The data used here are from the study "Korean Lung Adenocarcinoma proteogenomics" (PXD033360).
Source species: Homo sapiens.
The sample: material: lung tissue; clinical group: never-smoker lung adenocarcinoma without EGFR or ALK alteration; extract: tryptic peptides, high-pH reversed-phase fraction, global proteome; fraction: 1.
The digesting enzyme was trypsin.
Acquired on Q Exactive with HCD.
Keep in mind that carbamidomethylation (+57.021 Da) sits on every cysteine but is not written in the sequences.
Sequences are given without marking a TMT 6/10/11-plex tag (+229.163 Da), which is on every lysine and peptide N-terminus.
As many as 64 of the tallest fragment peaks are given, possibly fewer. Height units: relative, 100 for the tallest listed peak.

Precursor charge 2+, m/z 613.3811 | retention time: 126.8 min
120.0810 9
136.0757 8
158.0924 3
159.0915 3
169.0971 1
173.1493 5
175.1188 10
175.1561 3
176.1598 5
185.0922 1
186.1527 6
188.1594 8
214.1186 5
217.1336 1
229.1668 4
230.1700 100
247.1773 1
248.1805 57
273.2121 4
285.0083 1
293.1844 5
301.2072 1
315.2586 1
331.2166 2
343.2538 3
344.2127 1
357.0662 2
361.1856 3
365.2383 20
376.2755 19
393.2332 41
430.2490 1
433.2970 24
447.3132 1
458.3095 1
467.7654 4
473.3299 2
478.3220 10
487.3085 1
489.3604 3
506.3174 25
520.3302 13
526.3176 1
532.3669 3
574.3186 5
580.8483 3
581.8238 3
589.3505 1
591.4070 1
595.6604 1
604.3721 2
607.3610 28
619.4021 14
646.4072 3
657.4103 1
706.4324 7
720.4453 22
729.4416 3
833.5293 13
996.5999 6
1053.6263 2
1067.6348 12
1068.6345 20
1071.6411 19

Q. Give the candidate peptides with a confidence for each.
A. YILSSGK [confident, 99%]

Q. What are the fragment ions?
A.
- 376.2755: y1+
- 433.2970: y2+
- 520.3302: y3+
- 607.3610: y4+
- 720.4453: y5+
- 833.5293: y6+
- 393.2332: b1+
- 506.3174: b2+
- 619.4021: b3+
- 706.4324: b4+
- 589.3505: y4-H2O+
- 365.2383: a1+
- 478.3220: a2+
- 591.4070: a3+
- 604.3721: p-H2O++
- 136.0757: Imm-Y
- 230.1700: tag ion

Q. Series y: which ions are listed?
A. y1, y2, y3, y4, y5 and y6.

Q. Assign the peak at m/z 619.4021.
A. That peak, m/z 619.4021, is b3+: the first 3 residues (YIL), charge 1+.

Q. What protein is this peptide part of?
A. Cleavage stimulation factor subunit 1 (CSTF1, Q05048), residues 320 to 326.